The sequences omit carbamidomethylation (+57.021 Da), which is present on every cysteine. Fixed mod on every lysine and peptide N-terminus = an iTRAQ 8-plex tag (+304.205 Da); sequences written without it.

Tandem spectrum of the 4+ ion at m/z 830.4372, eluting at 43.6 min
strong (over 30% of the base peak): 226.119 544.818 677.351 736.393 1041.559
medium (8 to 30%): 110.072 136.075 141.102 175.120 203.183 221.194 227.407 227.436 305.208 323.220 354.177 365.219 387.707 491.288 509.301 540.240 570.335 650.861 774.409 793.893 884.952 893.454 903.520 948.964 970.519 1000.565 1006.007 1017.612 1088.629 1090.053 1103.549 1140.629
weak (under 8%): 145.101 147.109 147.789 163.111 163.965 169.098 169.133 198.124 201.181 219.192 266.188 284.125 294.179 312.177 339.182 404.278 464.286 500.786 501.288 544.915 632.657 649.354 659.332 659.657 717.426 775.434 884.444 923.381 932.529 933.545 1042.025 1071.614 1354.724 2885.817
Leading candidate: WGEPPVAVPAPQQADGNPDAPPPRPLQGR
Estimated probability: 99%
Modified residues: only the fixed ones
Mass error: -0.5 ppm
Backbone bonds with an ion: 15 of 28
Source protein: Chromodomain helicase DNA binding protein 3 (CHD3, A0A452EWV8)
Protein positions: 495-523
Protein's organism: Capra hircus
Measured neutral mass: 3317.720 Da
Stretches of unproven order: G2-E3, P5-V6, P9-A10, P11-Q12, Q13-A14, G16-N17, P18-D19, P21-R24, P25-G28
Peak labels:
* 141.10 = internal PA-CO
* 169.10 = internal PA
* 175.12 = y1
* 198.12 = internal PQ-CO
* 226.12 = internal PQ
* 284.13 = internal GEP
* 294.18 = internal PPV
* 354.18 = internal PQQ
* 365.22 = internal PPVA
* 464.29 = internal PPVAV
* 491.29 = b1
* 500.79 = y9-NH3 2+
* 501.29 = y9-NH3 2+ M+1
* 509.30 = y9 2+
* 540.24 = internal PQQAD
* 544.82 = y10 2+
* 570.34 = y5
* 649.35 = a3
* 650.86 = y12 2+
* 659.33 = b3-H2O
* 677.35 = b3
* 736.39 = y14 2+
* 774.41 = b4
* 793.89 = y15 2+
* 884.44 = y17-H2O 2+
* 884.95 = y17-NH3 2+
* 893.45 = y17 2+
* 903.52 = y8-NH3
* 948.96 = y18-NH3 2+
* 970.52 = b6
* 1000.57 = y9-NH3
* 1006.01 = y19 2+
* 1017.61 = y9
* 1041.56 = b7
* 1071.61 = y10-NH3
* 1088.63 = y10
* 1090.05 = y21 2+
* 1140.63 = b8

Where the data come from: Species sampled: Capra hircus. The digest was prepared with trypsin. MS used: Q Exactive HF.